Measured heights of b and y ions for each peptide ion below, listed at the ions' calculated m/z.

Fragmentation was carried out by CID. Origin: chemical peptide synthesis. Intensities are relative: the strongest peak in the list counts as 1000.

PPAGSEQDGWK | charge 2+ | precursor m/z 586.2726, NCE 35
537.746 = 1000 "y10++"
782.332 = 590 "b8+"
390.214 = 430 "y3+"
1074.485 = 160 "y10+"
906.395 = 140 "y8+"
977.432 = 140 "y9+"
1025.432 = 90 "b10+"
539.246 = 60 "b6+"
839.353 = 60 "b9+"
633.299 = 40 "y5+"
667.305 = 40 "b7+"
505.241 = 30 "y4+"
849.374 = 30 "y7+"
266.150 = 20 "b3+"
333.192 = 20 "y2+"
762.342 = 20 "y6+"
195.113 = 10 "b2+"
410.203 = 10 "b5+"
489.220 = 10 "y9++"

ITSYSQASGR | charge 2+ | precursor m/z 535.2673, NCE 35
855.396 = 1000 "y8+"
605.300 = 400 "y6+"
215.139 = 230 "b2+"
768.363 = 180 "y7+"
390.210 = 170 "y4+"
518.268 = 170 "y5+"
319.172 = 140 "y3+"
478.725 = 110 "y9++"
956.443 = 100 "y9+"
428.201 = 80 "y8++"
232.140 = 70 "y2+"
838.394 = 60 "b8+"
680.325 = 50 "b6+"
751.362 = 50 "b7+"
465.234 = 40 "b4+"
552.266 = 20 "b5+"
302.171 = 10 "b3+"

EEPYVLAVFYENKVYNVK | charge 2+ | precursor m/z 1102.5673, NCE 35
973.525 = 1000 "y16++"
1303.668 = 830 "y10+"
1473.774 = 430 "y12+"
1402.737 = 410 "y11+"
1156.600 = 370 "y9+"
1586.858 = 330 "y13+"
901.467 = 250 "b8+"
993.536 = 190 "y8+"
802.398 = 150 "b7+"
1048.535 = 150 "b9+"
864.494 = 140 "y7+"
1038.046 = 140 "y17++"
1681.847 = 140 "b14+"
523.287 = 120 "y4+"
1029.515 = 110 "b17++"
731.361 = 90 "b6+"
360.224 = 80 "y3+"
793.932 = 80 "y13++"
618.277 = 70 "b5+"
622.356 = 70 "y5+"
1844.911 = 70 "b15+"
843.467 = 50 "y14++"
750.451 = 40 "y6+"
979.980 = 40 "b16++"
1211.598 = 40 "b10+"
1340.641 = 40 "b11+"
1685.926 = 40 "y14+"
519.209 = 20 "b4+"
737.390 = 20 "y12++"
1582.779 = 20 "b13+"
1848.990 = 20 "y15+"
1958.953 = 20 "b16+"
701.872 = 10 "y11++"
791.893 = 10 "b13++"
922.959 = 10 "b15++"
1454.684 = 10 "b12+"
1946.042 = 10 "y16+"

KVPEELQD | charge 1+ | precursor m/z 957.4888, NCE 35
730.325 = 1000 "y6+"
824.451 = 190 "b7+"
696.393 = 110 "b6+"
829.394 = 110 "y7+"
583.309 = 40 "b5+"
454.266 = 10 "b4+"
504.230 = 10 "y4+"